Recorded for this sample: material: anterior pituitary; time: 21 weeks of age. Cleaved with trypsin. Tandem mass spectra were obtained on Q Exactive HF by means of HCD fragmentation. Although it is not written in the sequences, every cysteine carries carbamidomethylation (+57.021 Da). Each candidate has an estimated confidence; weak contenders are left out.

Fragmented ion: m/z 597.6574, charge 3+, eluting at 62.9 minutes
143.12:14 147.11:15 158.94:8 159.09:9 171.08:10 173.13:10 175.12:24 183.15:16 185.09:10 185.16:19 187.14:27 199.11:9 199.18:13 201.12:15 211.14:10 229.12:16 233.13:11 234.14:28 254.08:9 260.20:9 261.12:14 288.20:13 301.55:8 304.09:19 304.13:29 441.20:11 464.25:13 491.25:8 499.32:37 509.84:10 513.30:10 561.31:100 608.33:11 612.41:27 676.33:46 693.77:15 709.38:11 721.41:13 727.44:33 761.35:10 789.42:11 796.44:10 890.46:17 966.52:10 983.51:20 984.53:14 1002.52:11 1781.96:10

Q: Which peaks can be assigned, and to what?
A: [(147.11, "y1 +K"), (234.14, "y2 +S"), (464.25, "y4 +MV"), (561.31, "y5 +P"), (676.33, "y6 +D"), (789.42, "y7 +I"), (890.46, "y8 +T"), (499.32, "b5"), (612.41, "b6 +I"), (727.44, "b7 +D"), (796.44, "b8-H2O"), (984.53, "b10-H2O"), (173.13, "SL-CO internal"), (201.12, "SL internal"), (229.12, "ID internal")]

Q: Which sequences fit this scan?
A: KGSLLIDSSTIDPMVSK (confidence 0.99)

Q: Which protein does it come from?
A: 3-hydroxyisobutyrate dehydrogenase, mitochondrial (HIBADH, Q2HJD7), residues 125 to 141.

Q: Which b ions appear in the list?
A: b5, b6 and b7.

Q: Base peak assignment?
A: The signal at m/z 561.31 corresponds to y5, namely the last 5 residues (PMVSK), charge 1+.

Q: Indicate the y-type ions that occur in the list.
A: y1, y2, y4, y5, y6, y7 and y8.